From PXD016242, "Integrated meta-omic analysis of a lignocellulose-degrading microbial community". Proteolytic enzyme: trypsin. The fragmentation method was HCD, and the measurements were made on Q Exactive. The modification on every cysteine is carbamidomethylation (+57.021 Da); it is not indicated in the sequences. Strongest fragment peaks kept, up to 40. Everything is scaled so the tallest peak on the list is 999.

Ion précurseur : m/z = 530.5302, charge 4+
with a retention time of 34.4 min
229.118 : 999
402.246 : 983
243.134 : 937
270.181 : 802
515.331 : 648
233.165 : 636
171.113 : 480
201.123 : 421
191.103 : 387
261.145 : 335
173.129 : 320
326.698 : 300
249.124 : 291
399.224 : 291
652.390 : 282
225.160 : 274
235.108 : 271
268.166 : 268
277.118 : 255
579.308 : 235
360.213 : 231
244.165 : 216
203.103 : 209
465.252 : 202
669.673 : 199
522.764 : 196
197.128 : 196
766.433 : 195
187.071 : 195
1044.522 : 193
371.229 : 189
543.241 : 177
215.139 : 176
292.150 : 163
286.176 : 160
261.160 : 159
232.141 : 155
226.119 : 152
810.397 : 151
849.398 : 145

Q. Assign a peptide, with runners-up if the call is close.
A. IFETDKDIIDYNHLGIGR [high, 99%]

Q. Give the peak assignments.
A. 232.141 = y2, 233.165 = a2, 261.160 = b2, 326.698 = y6(2+), 402.246 = y4, 465.252 = y8(2+), 515.331 = y5, 522.764 = y9(2+), 579.308 = y10(2+), 652.390 = y6, 766.433 = y7, 849.398 = b7, 1044.522 = y9

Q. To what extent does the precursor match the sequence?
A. +8.1 ppm, based on a calculated m/z of 530.5259.

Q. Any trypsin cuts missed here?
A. 1 found, after K6.

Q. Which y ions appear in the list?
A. y2, y4, y5, y6, y7, y8, y9 and y10.